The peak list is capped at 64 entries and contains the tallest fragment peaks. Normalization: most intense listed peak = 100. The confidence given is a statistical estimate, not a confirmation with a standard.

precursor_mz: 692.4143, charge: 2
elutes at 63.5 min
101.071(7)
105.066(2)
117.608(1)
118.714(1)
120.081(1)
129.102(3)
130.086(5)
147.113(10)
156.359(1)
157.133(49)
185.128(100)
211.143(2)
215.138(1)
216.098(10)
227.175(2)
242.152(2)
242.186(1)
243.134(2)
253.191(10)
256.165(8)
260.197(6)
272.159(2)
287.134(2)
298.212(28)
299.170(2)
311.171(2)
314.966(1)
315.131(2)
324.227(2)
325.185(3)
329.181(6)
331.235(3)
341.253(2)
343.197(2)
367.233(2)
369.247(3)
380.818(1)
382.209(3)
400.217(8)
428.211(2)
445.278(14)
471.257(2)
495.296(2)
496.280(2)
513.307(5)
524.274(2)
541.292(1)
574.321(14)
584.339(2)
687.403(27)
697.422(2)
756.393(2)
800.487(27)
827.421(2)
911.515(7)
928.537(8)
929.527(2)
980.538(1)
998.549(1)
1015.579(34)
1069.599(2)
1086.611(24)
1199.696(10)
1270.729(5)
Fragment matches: 185.128 b2; 157.133 a2; 1015.579 y9; 298.212 b3; 800.487 y7; 687.403 y6; 1086.611 y10; 574.321 y5; 445.278 y4; 147.113 y1; 1199.696 y11; 216.098 internal-SQ; 256.165 internal-ALA; 928.537 y8; 400.217 internal-LASQ; 911.515 y8-NH3; 101.071 Imm-Q; 329.181 internal-SQL; 260.197 y2; 130.086 y1-NH3; 1270.729 y12; 331.235 y3; 369.247 b4; 129.102 y1-H2O; 428.211 internal-LENA; 272.159 internal-LAS; 287.134 internal-ASQ; 299.170 internal-NAL; 343.197 internal-ALAS; 584.339 b6; 697.422 b7; 1069.599 y10-NH3; 311.171 internal-SQL-H2O; 341.253 a4; 243.134 internal-LE; 242.152 internal-QL; 227.175 internal-LL; 315.131 internal-ENA; 998.549 y9-NH3; 215.138 internal-LE-CO; 242.186 y2-H2O
Interpretation: IALASQLLENALK
P(correct): 99%
Formula: C62H110N16O19; Theoretical neutral mass: 1382.8133 Da; Precursor error: +0.5 ppm; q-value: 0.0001; Measured neutral mass: 1382.814 Da; Residues whose order the peaks leave open: none

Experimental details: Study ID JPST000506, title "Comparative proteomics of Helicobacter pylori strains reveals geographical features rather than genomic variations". The protease used was trypsin.